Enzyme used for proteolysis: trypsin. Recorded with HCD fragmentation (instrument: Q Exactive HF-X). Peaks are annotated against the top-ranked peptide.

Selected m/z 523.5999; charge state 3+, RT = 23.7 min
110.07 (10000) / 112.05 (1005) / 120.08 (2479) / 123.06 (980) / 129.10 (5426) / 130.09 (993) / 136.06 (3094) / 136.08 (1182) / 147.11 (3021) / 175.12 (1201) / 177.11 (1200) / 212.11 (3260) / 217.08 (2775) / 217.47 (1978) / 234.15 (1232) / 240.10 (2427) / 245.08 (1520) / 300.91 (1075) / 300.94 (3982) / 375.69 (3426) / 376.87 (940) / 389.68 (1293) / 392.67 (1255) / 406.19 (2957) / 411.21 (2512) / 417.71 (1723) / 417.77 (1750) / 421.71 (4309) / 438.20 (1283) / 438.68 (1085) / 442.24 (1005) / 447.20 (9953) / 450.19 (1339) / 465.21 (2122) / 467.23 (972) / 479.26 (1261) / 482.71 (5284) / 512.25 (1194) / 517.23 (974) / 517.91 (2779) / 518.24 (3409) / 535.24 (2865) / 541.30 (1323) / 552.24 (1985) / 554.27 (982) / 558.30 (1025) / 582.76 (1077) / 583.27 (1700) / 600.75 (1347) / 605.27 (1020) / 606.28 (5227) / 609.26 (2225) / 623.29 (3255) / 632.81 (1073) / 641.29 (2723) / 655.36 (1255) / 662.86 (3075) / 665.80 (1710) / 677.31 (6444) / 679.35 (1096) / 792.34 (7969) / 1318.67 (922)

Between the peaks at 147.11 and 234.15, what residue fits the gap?
Gap 87.04: serine (S), residue mass 87.03.

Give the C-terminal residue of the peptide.
K, that is, lysine.

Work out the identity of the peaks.
| m/z | ion |
|---|---|
| 147.11 | y1+ +K |
| 234.15 | y2+ +S |
| 655.36 | y6+ |
| 541.30 | y10++ |
| 662.86 | y12++ +DK |
| 245.08 | b2+ +DE |
| 583.27 | b10++ |
| 632.81 | b11++ +V |
| 129.10 | y1-H2O+ |
| 130.09 | y1-NH3+ |
| 217.08 | a2+ |
| 110.07 | immonium H |

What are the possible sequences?
#1 DEDKLQNAHNVASK	confident

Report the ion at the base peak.
m/z: 110.07 | Ion: immonium H | Description: the immonium ion of histidine

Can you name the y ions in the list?
y1, y2, y6, y10 and y12.

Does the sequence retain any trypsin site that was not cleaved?
1 found, after K4.